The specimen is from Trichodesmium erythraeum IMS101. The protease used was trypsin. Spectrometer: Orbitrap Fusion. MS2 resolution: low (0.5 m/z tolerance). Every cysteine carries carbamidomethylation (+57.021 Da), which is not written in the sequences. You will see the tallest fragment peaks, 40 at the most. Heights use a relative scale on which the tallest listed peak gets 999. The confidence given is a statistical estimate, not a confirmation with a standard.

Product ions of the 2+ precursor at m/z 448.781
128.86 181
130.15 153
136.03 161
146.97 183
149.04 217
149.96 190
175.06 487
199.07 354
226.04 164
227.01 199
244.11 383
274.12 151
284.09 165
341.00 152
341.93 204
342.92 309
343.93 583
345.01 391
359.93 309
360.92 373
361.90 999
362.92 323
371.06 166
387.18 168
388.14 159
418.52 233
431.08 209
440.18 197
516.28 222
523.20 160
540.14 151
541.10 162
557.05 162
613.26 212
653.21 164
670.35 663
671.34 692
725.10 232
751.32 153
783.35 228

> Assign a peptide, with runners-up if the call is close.
LLGPELVR
Est. probability: 0.99
Other possibilities: n/a

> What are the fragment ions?
y1 at 175.06; a2 at 199.07; b2 at 227.01; y2 at 274.12; b3 at 284.09; y3 at 387.18; y4 at 516.28; y5 at 613.26; y6 at 670.35; y7 at 783.35